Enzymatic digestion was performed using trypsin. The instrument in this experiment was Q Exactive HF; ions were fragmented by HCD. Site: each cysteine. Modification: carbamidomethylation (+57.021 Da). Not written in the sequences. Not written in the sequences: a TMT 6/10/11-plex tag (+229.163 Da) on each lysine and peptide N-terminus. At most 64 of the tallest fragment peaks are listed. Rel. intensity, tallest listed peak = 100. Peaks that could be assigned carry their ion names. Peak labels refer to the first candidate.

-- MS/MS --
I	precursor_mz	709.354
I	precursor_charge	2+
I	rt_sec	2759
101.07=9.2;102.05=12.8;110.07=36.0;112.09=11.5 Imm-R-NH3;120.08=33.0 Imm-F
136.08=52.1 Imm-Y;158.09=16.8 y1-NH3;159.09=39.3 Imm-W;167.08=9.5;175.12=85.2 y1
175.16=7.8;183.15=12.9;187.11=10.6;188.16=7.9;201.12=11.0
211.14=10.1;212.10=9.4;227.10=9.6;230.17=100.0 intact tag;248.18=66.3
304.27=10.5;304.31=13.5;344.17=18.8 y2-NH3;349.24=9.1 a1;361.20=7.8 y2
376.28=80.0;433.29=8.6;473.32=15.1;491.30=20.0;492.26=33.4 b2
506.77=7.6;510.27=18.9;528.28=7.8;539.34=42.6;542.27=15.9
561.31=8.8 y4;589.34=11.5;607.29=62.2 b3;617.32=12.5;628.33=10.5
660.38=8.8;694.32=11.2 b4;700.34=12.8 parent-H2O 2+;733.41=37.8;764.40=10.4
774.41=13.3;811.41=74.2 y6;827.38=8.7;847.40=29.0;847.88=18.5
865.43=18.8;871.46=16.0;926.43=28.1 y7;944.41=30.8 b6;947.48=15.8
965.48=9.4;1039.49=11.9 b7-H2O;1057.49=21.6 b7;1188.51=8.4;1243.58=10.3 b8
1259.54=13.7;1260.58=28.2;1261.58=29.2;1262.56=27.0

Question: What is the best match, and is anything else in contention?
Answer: FDN[Deamidated]SYSLWR
Assignment confidence: confident

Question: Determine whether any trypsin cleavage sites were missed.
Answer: Missed cleavages: none.

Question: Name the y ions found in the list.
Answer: y1, y2, y4, y6 and y7.

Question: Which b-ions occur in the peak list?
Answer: b2, b3, b4, b6, b7 and b8.